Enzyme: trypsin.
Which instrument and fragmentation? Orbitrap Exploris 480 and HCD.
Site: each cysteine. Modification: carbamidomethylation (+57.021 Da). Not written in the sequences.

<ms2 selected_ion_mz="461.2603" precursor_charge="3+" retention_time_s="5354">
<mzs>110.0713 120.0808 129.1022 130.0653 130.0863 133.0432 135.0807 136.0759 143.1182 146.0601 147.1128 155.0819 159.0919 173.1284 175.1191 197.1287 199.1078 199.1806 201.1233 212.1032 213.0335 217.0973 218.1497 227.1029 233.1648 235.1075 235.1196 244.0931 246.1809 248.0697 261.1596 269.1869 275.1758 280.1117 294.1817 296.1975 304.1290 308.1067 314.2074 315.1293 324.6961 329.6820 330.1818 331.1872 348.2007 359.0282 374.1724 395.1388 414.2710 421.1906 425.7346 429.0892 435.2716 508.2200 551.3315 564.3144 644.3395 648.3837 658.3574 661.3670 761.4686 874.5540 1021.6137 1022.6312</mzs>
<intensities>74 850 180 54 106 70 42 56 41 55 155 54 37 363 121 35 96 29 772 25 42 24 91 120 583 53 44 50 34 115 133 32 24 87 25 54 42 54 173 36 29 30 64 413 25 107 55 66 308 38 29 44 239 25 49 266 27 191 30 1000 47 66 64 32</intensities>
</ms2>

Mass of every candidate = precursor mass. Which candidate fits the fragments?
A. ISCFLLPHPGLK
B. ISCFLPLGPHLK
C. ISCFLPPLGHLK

Option A, ISCFLLPHPGLK. In terms of matched b and y ions, the counts are 10 for A, 7 for B and 6 for C.

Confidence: very strong
Annotated peaks:
110.0713,immonium H
120.0808,immonium F
129.1022,y1-H2O
130.0863,y1-NH3
133.0432,immonium C(cam)
147.1128,y1
173.1284,a2
201.1233,b2
324.6961,y6++
348.2007,internal-LPH
395.1388,internal-SCF
414.2710,y4
421.1906,internal-CFL
508.2200,b4
551.3315,y5
648.3837,y6
761.4686,y7
874.5540,y8
1021.6137,y9